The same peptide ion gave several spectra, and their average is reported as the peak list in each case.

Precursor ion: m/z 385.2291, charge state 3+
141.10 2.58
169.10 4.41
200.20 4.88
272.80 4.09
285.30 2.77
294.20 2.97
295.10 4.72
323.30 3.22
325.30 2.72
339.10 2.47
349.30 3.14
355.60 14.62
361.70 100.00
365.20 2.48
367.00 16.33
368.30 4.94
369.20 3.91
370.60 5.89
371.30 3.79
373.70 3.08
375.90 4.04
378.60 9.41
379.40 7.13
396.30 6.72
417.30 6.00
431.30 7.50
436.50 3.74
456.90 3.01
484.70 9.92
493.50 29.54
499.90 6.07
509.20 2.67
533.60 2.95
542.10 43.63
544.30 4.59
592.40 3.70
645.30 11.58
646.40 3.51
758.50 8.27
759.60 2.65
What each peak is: {"y2 +FK": 294.20, "y3 +H": 431.30, "y4 +I": 544.30, "y5 +T": 645.30, "y6 +L": 758.50, "y7^2 +I": 436.50, "y8^2 +N": 493.50, "y9^2 +P": 542.10, "y9^3": 361.70, "b2 +AP": 169.10, "b4 +NI": 396.30, "y9-18^3": 355.60, "b6-18": 592.40, "a2": 141.10, "y8-18^2 or y8-17^2": 484.70, "y5 M+1": 646.40, "y6 M+1": 759.60}
Peptide: APNILTIHFK
Match confidence: confident
Mods: none
Formula: C55H88N14O13
Share of listed intensity explained: 70%
Residues whose order the peaks leave open: F9-K10

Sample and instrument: The sample was prepared from Schizosaccharomyces pombe. Tandem mass spectra were obtained by CID. Low-resolution MS/MS; allow 0.5 m/z on fragment masses.